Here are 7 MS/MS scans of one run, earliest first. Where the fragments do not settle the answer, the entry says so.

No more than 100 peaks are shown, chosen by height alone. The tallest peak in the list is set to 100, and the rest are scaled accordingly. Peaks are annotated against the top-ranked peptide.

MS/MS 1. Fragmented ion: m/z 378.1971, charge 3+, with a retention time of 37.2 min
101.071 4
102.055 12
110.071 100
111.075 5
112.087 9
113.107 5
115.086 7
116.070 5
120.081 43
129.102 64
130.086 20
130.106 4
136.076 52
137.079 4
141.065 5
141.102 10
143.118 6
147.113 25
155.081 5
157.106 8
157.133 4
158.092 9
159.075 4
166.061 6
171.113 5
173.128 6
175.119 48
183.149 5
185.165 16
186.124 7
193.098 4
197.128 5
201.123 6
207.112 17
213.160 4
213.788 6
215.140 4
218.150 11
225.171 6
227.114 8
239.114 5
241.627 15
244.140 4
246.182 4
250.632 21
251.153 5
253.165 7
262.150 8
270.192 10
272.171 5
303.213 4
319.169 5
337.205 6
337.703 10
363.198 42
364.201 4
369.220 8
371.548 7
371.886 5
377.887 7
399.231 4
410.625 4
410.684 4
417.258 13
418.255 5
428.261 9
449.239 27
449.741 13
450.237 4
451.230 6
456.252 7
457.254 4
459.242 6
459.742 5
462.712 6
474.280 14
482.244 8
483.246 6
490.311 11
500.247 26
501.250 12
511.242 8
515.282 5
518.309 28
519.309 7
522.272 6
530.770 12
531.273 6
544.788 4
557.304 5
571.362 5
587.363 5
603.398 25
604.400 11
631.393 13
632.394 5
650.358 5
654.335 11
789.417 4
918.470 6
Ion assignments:
- y1, 175.12
- y2, 272.17
- y3, 369.22
- y4^2, 250.63
- y6, 654.34
- y8^2, 449.24
- y9^2, 530.77
- y1-NH3, 158.09
- a2, 207.11
- imm(R-NH3), 112.09
- imm(Y), 136.08
- imm(Y) 13C, 137.08
- y8^2 13C, 449.74
- y9^2 13C, 531.27
Putative peptide: AYSRPGMPPR selected as M+1 (99%)
Elemental formula: C49H78N16O13S
Intensity explained: 22%
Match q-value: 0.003

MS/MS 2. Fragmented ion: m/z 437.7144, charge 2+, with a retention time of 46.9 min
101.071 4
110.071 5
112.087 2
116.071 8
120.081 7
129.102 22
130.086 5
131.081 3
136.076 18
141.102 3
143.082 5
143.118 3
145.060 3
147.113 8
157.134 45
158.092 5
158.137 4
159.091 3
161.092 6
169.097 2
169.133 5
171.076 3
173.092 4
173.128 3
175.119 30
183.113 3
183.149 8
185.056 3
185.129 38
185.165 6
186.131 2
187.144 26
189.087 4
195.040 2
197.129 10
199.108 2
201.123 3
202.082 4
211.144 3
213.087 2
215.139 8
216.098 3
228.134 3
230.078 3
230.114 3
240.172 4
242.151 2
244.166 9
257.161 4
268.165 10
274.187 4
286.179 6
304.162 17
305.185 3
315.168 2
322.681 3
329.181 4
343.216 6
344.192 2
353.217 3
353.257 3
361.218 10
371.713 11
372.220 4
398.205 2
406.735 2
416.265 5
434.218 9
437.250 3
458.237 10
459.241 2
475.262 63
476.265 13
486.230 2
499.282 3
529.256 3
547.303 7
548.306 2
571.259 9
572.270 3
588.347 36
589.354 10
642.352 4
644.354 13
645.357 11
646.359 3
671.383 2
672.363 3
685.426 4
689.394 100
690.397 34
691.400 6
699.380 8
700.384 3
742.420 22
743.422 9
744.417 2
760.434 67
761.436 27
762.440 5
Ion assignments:
- y1, 175.12
- y3, 434.22
- y4, 547.30
- y5, 644.35
- y5^2, 322.68
- b2, 230.08
- b5, 571.26
- y1-NH3, 158.09
- a2, 202.08
- imm(Q), 101.07
- imm(R-NH3), 112.09
- y4 13C, 548.31
- y5 13C, 645.36
- y5 13C2, 646.36
Putative peptide: DNPIMQR selected as M+1 (70%) / something unlisted (30%)

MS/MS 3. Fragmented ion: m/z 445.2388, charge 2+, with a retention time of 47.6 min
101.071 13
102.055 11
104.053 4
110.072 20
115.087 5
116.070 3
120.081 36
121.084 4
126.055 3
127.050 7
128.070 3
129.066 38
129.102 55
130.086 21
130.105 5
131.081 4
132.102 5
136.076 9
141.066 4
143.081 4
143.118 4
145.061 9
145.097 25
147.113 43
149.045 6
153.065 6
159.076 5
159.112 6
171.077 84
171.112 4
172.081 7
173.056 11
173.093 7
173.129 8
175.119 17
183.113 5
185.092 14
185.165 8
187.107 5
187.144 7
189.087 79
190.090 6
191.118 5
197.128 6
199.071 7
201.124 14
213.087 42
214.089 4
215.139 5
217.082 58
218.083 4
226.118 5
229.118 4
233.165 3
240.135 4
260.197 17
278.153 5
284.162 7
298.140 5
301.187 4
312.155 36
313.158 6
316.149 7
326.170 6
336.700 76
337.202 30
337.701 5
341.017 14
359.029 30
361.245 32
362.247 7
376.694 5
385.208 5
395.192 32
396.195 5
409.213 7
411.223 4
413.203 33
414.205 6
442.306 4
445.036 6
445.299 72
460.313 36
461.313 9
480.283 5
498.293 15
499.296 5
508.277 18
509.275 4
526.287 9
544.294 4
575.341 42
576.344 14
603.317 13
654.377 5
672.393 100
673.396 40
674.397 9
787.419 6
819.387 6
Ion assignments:
- y1, 147.11
- y2, 260.20
- y3, 361.25
- y4, 460.31
- y5, 575.34
- y6, 672.39
- y6^2, 336.70
- y7, 787.42
- b2, 217.08
- y1-H2O, 129.10
- y1-NH3, 130.09
- y4-H2O, 442.31
- y6-H2O, 654.38
- y7-H2O^2, 385.21
- b2-H2O, 199.07
- a2, 189.09
- internal DVT-H2O, 298.14
- internal PDV, 312.16
- internal DVT, 316.15
- internal PDVT, 413.20
- internal PDVTL, 526.29
- y1-H2O 13C, 130.11
- a2 13C, 190.09
- b2 13C, 218.08
- internal PDV 13C, 313.16
- y6^2 13C, 337.20
- y6^2 13C2, 337.70
- y3 13C, 362.25
- internal PDVT 13C, 414.21
- y4 13C, 461.31
- y5 13C, 576.34
- y6 13C, 673.40
- y6 13C2, 674.40
Putative peptide: TDPDVTLK selected as M+1 (99%)
Elemental formula: C38H65N9O15
Intensity explained: 52%
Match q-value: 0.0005
Protein match: Peptidase M24 domain-containing protein (DPMN_031729, A0A9D4M2N9)
Protein positions: 93-100

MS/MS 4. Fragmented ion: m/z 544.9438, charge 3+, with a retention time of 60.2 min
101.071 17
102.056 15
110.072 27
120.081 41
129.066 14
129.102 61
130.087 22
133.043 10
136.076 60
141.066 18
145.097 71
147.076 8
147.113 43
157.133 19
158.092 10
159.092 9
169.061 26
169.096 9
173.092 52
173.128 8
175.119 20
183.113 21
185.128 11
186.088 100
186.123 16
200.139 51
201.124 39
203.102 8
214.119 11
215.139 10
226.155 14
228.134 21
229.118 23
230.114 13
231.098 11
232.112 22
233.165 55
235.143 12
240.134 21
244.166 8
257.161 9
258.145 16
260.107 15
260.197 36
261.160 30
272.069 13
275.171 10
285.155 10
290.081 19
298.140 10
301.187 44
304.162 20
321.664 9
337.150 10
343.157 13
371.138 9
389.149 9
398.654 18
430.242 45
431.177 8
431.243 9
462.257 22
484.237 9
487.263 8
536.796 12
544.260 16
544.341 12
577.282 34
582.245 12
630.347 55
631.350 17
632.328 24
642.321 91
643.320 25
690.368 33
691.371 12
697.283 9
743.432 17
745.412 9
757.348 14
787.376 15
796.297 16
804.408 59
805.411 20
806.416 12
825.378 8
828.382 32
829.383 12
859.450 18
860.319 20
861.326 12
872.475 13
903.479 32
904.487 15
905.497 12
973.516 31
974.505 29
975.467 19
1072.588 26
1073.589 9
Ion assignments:
- y1, 147.11
- y3^2, 203.10
- y5, 630.35
- y6, 743.43
- y7, 872.48
- y8, 973.52
- y8^2, 487.26
- y9, 1072.59
- y9^2, 536.80
- b2, 173.09
- y1-H2O, 129.10
- y1-NH3, 130.09
- y2-H2O, 258.15
- a2, 145.10
- imm(E), 102.06
- imm(C(cam)), 133.04
- y5 13C, 631.35
- y9 13C, 1073.59
Putative peptide: TAEC(cam)VVTELPKEEK (99%)
Elemental formula: C69H117N17O26S
Intensity explained: 22%
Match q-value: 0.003
Protein match: Heat shock protein 60 (DPMN_062056, A0A9D4HIY9)
Protein positions: 546-559

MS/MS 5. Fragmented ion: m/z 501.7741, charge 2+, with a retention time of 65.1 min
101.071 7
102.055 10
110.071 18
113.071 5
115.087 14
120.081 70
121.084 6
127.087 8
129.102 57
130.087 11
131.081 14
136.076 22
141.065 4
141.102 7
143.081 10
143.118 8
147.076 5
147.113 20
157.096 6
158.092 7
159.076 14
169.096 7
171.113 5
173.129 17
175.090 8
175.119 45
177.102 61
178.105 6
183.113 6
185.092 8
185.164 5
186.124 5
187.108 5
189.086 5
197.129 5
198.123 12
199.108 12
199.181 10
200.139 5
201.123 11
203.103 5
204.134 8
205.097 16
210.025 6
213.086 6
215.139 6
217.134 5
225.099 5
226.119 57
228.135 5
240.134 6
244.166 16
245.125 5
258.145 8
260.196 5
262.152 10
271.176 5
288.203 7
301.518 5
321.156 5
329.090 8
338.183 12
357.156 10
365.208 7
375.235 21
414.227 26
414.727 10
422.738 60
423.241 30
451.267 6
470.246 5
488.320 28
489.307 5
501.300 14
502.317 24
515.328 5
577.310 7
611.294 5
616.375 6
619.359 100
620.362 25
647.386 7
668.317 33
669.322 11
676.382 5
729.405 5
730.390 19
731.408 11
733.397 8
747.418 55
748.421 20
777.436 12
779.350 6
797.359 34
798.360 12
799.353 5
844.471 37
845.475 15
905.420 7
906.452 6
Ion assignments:
- y1, 175.12
- y2, 262.15
- y3, 375.24
- y4, 488.32
- y5, 619.36
- y6, 747.42
- y7, 844.47
- y7^2, 422.74
- b2, 159.08
- y1-NH3, 158.09
- y2-NH3, 245.13
- y6-H2O, 729.41
- y6-NH3, 730.39
- y6-H2O^2, 365.21
- y7-NH3^2, 414.23
- b2-H2O, 141.07
- a2, 131.08
- a3, 228.14
- internal PQMI, 470.25
- imm(Q), 101.07
- y7-NH3^2 13C, 414.73
- y7^2 13C, 423.24
- y5 13C, 620.36
- y6 13C, 748.42
- y7 13C, 845.48
Putative peptide: ASPQMILSR (80%) / ASPQMIISR (15%)
The I/L forms fit the peaks equally well.

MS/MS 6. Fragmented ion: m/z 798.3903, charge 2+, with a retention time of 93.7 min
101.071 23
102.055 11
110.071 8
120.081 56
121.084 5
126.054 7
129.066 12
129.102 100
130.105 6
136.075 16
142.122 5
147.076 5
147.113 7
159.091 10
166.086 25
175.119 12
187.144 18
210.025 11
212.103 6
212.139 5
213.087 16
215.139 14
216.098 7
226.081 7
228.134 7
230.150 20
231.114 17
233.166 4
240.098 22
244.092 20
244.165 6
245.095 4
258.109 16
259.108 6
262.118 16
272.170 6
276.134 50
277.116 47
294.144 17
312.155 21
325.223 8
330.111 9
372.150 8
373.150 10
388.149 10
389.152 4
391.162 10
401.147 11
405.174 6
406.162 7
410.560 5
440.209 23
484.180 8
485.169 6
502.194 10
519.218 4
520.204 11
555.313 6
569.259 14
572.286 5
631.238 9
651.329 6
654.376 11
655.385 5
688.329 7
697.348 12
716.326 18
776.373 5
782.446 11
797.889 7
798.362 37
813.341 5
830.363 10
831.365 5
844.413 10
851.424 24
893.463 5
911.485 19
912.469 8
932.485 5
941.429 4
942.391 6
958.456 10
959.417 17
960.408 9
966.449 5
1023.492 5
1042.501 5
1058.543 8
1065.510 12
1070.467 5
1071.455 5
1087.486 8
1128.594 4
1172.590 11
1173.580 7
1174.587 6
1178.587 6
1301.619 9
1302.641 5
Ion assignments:
- y1, 166.09
- y2, 294.14
- y6, 813.34
- b2, 215.14
- b5, 555.31
- b6, 654.38
- b7, 782.45
- b8, 911.49
- b9, 1058.54
- b10, 1172.59
- b11, 1301.62
- b11^2, 651.33
- y2-H2O, 276.13
- y2-NH3, 277.12
- y3-H2O, 405.17
- y3-NH3, 406.16
- y4-H2O, 519.22
- y4-NH3, 520.20
- b3-H2O, 325.22
- b8-H2O, 893.46
- a2, 187.14
- prec^2, 797.89
- internal PDV, 312.16
- internal NEQ, 372.15
- internal EFN-H2O, 373.15
- internal EFN, 391.16
- internal PDVQE, 569.26
- internal PDVQEF, 716.33
- imm(Q), 101.07
- imm(E), 102.06
- imm(F), 120.08
- imm(F) 13C, 121.08
- b6 13C, 655.39
Putative peptide: LTKPDVQEFNEQF selected as M+1 (99%)
Elemental formula: C72H107N17O24
Intensity explained: 40%
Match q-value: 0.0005
Protein match: PDZ domain-containing protein (DPMN_082123, A0A9D3YA55)
Protein positions: 331-343

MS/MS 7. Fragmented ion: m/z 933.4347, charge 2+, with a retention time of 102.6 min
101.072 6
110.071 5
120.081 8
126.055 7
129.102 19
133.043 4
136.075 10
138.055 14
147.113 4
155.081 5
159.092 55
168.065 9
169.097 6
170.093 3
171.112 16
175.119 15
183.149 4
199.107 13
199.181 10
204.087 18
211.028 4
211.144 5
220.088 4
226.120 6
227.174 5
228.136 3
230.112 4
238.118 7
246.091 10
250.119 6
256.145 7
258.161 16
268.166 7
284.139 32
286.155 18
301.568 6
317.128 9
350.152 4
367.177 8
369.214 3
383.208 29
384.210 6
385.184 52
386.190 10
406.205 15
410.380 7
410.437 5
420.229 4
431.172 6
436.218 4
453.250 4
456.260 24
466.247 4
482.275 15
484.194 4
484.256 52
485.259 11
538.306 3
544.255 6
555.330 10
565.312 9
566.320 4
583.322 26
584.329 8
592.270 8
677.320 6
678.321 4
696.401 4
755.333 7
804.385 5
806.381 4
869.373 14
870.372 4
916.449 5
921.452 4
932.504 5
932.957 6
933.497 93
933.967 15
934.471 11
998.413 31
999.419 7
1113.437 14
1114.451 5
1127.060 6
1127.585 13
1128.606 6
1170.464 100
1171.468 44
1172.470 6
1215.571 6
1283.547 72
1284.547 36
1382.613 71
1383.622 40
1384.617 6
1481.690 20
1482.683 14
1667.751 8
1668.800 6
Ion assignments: no ion series assigned
Putative peptide: unidentified

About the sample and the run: Sample organism: Dreissena rostriformis bugensis. The sample: material: digestive gland. Peptides were generated by digestion with trypsin. Which instrument? Q Exactive HF-X.